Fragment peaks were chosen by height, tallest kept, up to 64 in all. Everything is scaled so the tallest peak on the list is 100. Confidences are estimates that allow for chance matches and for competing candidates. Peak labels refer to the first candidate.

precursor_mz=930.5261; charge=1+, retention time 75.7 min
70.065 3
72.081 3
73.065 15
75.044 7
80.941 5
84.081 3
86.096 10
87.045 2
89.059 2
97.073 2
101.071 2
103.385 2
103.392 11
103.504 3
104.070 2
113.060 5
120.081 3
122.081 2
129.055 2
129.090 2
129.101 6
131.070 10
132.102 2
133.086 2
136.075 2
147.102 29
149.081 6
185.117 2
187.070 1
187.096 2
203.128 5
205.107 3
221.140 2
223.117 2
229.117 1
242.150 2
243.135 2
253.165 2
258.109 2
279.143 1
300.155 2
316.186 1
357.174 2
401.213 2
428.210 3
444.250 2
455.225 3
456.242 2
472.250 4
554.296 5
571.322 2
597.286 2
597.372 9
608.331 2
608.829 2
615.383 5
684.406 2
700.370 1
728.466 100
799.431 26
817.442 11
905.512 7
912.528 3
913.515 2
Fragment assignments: V immonium 72.08; L/I immonium 86.10; y1 132.10; y2-H2O 229.12; b4-NH3 455.23; b4 472.25; b5-NH3 554.30; b5 571.32; y5-H2O 597.37; y5 615.38; b6 684.41; y6 728.47; b7 799.43
Rank 1: SDLRVIDL - 85%; or SIDRVLDI - 10%
Different peptides fit this precursor.
PTMs: none
Monoisotopic mass: 929.5182 Da
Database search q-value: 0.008

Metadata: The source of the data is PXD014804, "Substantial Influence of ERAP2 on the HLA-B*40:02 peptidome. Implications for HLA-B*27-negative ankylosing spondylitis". Organism of origin: Homo sapiens. Peptides analyzed as is, no protease digest. How were the spectra acquired? On Q Exactive, using HCD.